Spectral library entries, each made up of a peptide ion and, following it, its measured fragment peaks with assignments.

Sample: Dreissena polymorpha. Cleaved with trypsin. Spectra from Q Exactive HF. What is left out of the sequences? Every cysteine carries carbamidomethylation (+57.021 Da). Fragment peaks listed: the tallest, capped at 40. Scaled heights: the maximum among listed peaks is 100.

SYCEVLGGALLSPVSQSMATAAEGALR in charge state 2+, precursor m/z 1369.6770
* {204.087, 37}
* {290.081, 17} (int(CE))
* {366.140, 4}
* {380.159, 4}
* {389.148, 23} (int(CEV))
* {411.135, 6} (b3)
* {416.264, 18} (y4)
* {481.271, 3}
* {522.166, 4} (b4-H2O)
* {540.175, 14} (b4)
* {545.304, 4} (y5)
* {611.254, 4} (a5)
* {616.341, 10} (y6)
* {621.235, 12} (b5-H2O)
* {639.243, 12} (b5)
* {687.380, 4} (y7)
* {734.321, 9} (b6-H2O)
* {788.422, 12} (y8)
* {859.464, 12} (y9)
* {919.405, 6} (b9-H2O)
* {937.415, 18} (b9)
* {990.507, 5} (y10)
* {1032.479, 4} (b10-H2O)
* {1050.497, 10} (b10)
* {1077.541, 15} (y11)
* {1205.599, 4} (y12)
* {1292.634, 27} (y13)
* {1473.699, 4}
* {1488.748, 100} (y15)
* {1545.750, 3}
* {1575.782, 93} (y16)
* {1688.869, 41} (y17)
* {1689.331, 4}
* {1801.964, 30} (y18)
* {1802.912, 21}
* {1872.966, 5} (y19)
* {1874.024, 4}
* {1930.005, 15} (y20)
* {1987.037, 41} (y21)
* {2100.096, 15} (y22)
How sure: near certain, 99%